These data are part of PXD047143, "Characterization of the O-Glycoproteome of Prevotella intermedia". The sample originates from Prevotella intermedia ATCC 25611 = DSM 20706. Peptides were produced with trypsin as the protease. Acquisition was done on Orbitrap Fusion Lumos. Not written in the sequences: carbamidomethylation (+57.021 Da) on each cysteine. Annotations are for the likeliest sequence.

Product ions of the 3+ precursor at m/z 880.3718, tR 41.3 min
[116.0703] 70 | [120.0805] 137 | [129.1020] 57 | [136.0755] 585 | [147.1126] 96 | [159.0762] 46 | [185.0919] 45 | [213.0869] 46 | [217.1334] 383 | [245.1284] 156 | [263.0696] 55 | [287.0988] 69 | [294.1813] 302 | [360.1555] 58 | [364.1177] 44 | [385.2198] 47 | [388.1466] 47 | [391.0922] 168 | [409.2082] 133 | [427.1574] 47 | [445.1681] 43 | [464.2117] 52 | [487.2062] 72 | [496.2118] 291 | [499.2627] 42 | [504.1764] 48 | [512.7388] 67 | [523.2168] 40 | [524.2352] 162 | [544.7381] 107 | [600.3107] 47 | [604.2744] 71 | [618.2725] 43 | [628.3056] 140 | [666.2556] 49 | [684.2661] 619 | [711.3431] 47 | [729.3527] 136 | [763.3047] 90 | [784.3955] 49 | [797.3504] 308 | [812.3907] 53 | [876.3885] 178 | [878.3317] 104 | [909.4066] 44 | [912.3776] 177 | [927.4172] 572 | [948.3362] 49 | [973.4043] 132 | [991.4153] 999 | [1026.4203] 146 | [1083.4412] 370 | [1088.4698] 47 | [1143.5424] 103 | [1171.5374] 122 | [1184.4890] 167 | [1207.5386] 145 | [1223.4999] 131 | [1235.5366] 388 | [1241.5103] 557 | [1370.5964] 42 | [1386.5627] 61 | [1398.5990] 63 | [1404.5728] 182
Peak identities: y1 (147.1126), y2 (294.1813), y3 (409.2082), y4 (524.2352), y5 (684.2661), y6 (797.3504), y7 (912.3776), y8 (1026.4203), y9 (1083.4412), y10 (1184.4890), y11 (1241.5103), y12 (1404.5728), b3 (385.2198), b4 (499.2627), b5 (628.3056), b6 (729.3527), b7 (876.3885), b8 (991.4153), b8++ (496.2118), b9 (1088.4698), b9++ (544.7381), b10 (1235.5366), b10++ (618.2725), b11 (1398.5990), y1-H2O (129.1020), y5-H2O (666.2556), y11-H2O (1223.4999), y12-H2O (1386.5627), b6-H2O (711.3431), b7-CH4SO (812.3907), b8-CH4SO (927.4172), b8-H2O (973.4043), b8-H2O++ (487.2062), b10-CH4SO (1171.5374), a5 (600.3107), a10 (1207.5386), a11 (1370.5964), internal-GT (159.0762), internal-DP-CO (185.0919), internal-DP (213.0869), internal-PF-CO (217.1334), internal-PF (245.1284), internal-M[Oxidation]D (263.0696), internal-GND (287.0988), internal-DPF (360.1555), internal-TM[Oxidation]D (364.1177), internal-TGND (388.1466), internal-CDD (391.0922), internal-DICD (504.1764), internal-DPFY (523.2168), F immonium (120.0805), Y immonium (136.0755)
Sequence: IDRNETM[Oxidation]DPFYGTGNDICDDFK
Estimated confidence: 99%
Modifications: oxidation on M7
Formula: C111H163N29O42S2
Calculated mass: 2638.0952 Da
Precursor mass error: -0.6 ppm
Bond coverage: 19 of 21
Residues the ladder does not order: I1-R3